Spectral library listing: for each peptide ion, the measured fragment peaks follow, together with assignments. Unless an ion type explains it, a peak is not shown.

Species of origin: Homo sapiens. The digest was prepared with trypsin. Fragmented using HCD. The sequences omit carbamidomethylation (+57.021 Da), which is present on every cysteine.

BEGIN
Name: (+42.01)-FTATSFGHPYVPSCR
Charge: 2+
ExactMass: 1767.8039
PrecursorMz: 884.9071
Product m/z height      Ion
===================================
110.071     1201        imm. H
112.087     102         imm. R-NH3
120.081     134         imm. F
162.091     1288        a1
167.093     308         GH-CO internal
175.119     599         y1
195.089     487         GH internal
263.139     817         a2
273.124     892         b2-H2O
291.134     823         b2
344.161     767         b3-H2O
362.170     683         b3
422.186     295         y3
445.209     713         b4-H2O
463.216     564         b4
499.242     264         y8-H2O^2
502.211     288         y4-NH3
508.247     432         y8^2
519.233     4722        y4
532.240     1122        b5-H2O
601.272     129         y5-NH3
618.306     625         y5
653.804     704         y11^2
704.327     820         y12^2
739.845     670         y13^2
781.360     558         y6
790.369     542         y14^2
863.403     1183        a8
875.908     1086        precursor-H2O^2
878.418     10000       y7
891.397     1826        b8
1015.480    878         y8
1072.495    1718        y9
1151.518    750         b10
1219.570    818         y10
1250.584    1134        b11
1306.596    1031        y11
1407.638    770         y12
1478.685    822         y13
END
P(correct): 99%

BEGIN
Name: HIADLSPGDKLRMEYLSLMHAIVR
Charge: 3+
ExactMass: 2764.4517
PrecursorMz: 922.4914
Product m/z height      Ion
===================================
110.071     4120        imm. H
175.119     767         y1
201.123     129         LS internal
223.155     10000       a2
251.150     7145        b2
270.107     107         PGD internal
274.188     130         y2
298.187     163         y5^2
300.155     323         IAD internal
304.176     1549        b3-H2O
322.186     616         b3
387.187     160         ADLS internal
387.269     192         y3
419.202     143         b4-H2O
437.213     1964        b4
458.308     499         y4
522.302     535         a5
532.286     108         b5-H2O
550.298     1100        b5
595.366     511         y5
609.335     146         a6
619.318     531         b6-H2O
637.329     888         b6
726.407     375         y6
782.402     165         b14^2
839.107     133         y22^3
876.802     423         y23^3
906.431     371         b9
916.490     422         precursor-H2O^3
916.820     977         precursor-NH3^3
920.471     100         b16^2
926.522     362         y8
930.519     2467        y15^2
1016.542    173         y17^2
1039.608    172         y9
1056.556    280         y18-NH3^2
1065.070    2560        y18^2
1100.080    225         y19-NH3^2
1108.587    2049        y19^2
1156.114    111         y20-H2O^2
1156.617    241         y20-NH3^2
1165.129    2802        y20^2
1202.675    315         y10
1222.649    1132        y21^2
1249.656    868         y22-NH3^2
1258.170    7752        y22^2
1314.711    1207        y23^2
1462.757    166         y12
END
P(correct): 99%

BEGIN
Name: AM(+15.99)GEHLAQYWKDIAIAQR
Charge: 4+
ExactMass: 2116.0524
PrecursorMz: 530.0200
Product m/z height      Ion
===================================
101.071     3462        imm. Q
102.055     3844        imm. E
104.053     2426        imm. M
110.071     8320        imm. H
136.075     10000       imm. Y
155.081     2431        b2-CH4SO
158.092     1181        y1-NH3
159.091     9023        imm. W
175.118     9080        y1
219.079     973         b2
286.147     1003        y2-NH3
300.156     1690        DIA internal
303.176     2079        y2
306.117     948         GEH-H2O internal
324.129     2646        GEH internal
357.184     933         y3-NH3
374.212     8108        y3
487.298     6210        y4
542.202     1260        b5
558.334     7120        y5
671.421     4018        y6
786.444     5905        y7
790.386     964         b8-CH4SO
854.380     962         b8
914.538     2681        y8
END
P(correct): 99%

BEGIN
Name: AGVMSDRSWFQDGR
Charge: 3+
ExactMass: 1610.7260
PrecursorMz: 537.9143
Product m/z height      Ion
===================================
120.081     1443        imm. F
129.066     978         b2
158.092     174         y1-NH3
159.091     324         imm. W
175.119     712         y1
200.139     435         a3
203.121     1198        VM-CO internal
215.113     334         y2-NH3
228.134     5396        b3
231.117     258         VM internal
232.140     10000       y2
331.180     298         a4
347.167     1044        y3
359.174     232         b4
458.196     322         y4-NH3
475.226     1746        y4
526.256     311         y8^2
526.760     357         y8^2 13C
622.294     2139        y5
627.286     3584        y10^2
692.805     3835        y11^2
770.854     873         y13^2
804.371     257         b8
895.401     290         y7
990.437     350         b9
END
P(correct): 99%

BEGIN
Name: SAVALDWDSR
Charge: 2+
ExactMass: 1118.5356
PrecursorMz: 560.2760
Product m/z height      Ion
===================================
131.082     2120        a2
143.118     925         AV-CO internal
157.133     318         AL-CO internal
158.092     251         y1-NH3
159.077     3201        b2
159.091     346         imm. W
171.113     1193        AV internal
175.119     989         y1
185.128     286         AL internal
201.123     365         LD-CO internal
229.118     304         LD internal
240.135     345         b3-H2O
242.150     111         AVA internal
245.124     130         y2-NH3
258.145     4011        b3
262.151     5547        y2
300.156     330         ALD internal
301.187     281         a4
302.112     127         DW internal
311.171     311         b4-H2O
329.182     1488        b4
377.177     625         y3
396.190     128         y6^2
417.142     120         DWD internal
546.231     124         y4-NH3
563.257     4402        y4
678.284     5254        y5
774.348     109         y6-NH3
791.368     6440        y6
862.404     10000       y7
961.474     2045        y8
END
P(correct): 99%